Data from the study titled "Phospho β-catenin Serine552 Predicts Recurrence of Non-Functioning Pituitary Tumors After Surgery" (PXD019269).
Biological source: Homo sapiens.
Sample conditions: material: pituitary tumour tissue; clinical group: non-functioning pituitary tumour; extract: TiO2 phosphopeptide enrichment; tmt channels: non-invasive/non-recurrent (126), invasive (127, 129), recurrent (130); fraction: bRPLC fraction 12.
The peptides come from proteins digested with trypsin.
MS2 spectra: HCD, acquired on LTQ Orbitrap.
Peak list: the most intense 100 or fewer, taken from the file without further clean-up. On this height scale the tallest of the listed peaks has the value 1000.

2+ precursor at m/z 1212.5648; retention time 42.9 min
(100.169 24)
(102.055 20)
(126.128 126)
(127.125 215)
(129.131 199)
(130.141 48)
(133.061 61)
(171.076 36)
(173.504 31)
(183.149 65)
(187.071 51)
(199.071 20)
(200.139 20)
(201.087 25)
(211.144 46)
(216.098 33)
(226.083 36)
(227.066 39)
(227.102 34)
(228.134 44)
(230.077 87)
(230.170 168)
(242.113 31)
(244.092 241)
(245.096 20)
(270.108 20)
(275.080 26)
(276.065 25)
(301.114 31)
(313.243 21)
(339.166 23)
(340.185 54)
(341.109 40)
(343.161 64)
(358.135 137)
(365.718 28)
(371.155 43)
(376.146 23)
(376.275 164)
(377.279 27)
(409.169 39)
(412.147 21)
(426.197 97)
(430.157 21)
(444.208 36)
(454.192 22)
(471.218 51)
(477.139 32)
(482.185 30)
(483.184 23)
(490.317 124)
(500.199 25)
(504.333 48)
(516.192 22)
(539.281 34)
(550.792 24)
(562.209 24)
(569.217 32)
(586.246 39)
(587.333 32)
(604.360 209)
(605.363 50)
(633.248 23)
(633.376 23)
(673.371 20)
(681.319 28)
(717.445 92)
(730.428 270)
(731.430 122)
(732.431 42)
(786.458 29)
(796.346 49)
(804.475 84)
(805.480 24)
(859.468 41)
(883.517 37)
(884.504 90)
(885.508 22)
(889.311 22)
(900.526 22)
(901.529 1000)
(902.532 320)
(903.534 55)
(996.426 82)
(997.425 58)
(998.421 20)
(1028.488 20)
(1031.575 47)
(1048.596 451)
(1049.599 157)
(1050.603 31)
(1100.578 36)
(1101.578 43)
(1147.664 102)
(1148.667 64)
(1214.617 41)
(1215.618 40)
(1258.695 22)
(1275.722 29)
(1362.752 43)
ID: NENLDC[+57.0215]NSDSQVFPSLNNK[+229.1629] (0.99)
Mods: carbamidomethylation on C6 and a TMT 6/10/11-plex tag on K19 | Theoretical neutral mass: 2423.1226 Da | Mass error: -3.1 ppm | Intensity explained: 70% | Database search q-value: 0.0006 | Species: Homo sapiens
Peaks accounted for: 102.055 = imm. E; 126.128 = tag reporter; 127.125 = tag reporter; 129.131 = tag reporter; 130.141 = tag reporter; 200.139 = internal NL-28; 216.098 = a2; 226.083 = b2-18; 227.066 = b2-17; 228.134 = internal NL; 230.170 = cleaved tag; 244.092 = b2; 245.096 = b2 13C; 275.080 = internal C[+57.0215]N; 276.065 = internal DC[+57.0215]; 341.109 = b3-17; 343.161 = internal NLD; 358.135 = b3; 376.275 = y1; 377.279 = y1 13C; 454.192 = b4-17; 471.218 = b4; 477.139 = internal DC[+57.0215]NS; 490.317 = y2; 569.217 = b5-17; 586.246 = b5; 587.333 = y3-17; 604.360 = y3; 605.363 = y3 13C; 673.371 = y10-17^2+; 717.445 = y4; 786.458 = y5-18; 804.475 = y5; 805.480 = y5 13C; 883.517 = y6-18; 884.504 = y6-17; 885.508 = y6-17 13C; 901.529 = y6; 902.532 = y6 13C; 903.534 = y6 13C2; 1031.575 = y7-17; 1048.596 = y7; 1049.599 = y7 13C; 1050.603 = y7 13C2; 1147.664 = y8; 1148.667 = y8 13C; 1258.695 = y9-17; 1275.722 = y9; 1362.752 = y10